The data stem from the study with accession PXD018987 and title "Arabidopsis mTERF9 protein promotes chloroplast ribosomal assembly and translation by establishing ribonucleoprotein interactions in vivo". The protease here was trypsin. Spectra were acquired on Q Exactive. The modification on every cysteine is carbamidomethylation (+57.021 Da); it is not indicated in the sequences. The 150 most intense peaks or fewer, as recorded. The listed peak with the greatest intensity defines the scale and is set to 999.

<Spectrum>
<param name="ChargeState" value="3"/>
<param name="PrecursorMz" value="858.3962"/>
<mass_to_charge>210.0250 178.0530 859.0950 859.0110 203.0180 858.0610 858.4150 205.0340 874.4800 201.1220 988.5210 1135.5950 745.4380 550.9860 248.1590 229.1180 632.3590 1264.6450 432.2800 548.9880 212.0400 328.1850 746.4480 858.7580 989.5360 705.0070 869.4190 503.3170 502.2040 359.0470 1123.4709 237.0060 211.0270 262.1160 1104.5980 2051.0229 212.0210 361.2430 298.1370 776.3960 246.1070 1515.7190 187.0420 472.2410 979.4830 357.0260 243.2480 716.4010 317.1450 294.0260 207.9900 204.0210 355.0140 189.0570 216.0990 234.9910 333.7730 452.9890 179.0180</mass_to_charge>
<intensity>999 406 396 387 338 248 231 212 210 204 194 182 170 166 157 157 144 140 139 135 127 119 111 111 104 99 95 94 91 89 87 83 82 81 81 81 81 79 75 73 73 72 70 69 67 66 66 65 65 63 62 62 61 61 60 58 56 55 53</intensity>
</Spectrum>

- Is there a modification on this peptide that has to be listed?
  Nope.

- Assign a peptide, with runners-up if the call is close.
  DSIGEYSANDAWEFNELEAAITK
Reliability: 99%

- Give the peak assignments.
  248.1590 y2 | 361.2430 y3 | 432.2800 y4 | 503.3170 y5 | 632.3590 y6 | 745.4380 y7 | 874.4800 y8 | 988.5210 y9 | 1135.5950 y10 | 1264.6450 y11 | 298.1370 b3-H2O | 746.4480 y7 iso1

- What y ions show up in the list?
  y2, y3, y4, y5, y6, y7, y8, y9, y10 and y11.

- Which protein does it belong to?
  tRNA pseudouridine(55) synthase (F18O22_250, Q9LY83), residues 515 to 537 (other genes whose proteins hold it: 3).

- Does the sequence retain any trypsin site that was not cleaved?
  No missed sites.

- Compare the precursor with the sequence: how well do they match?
  From the calculated m/z, 858.3941, an error of +2.4 ppm follows.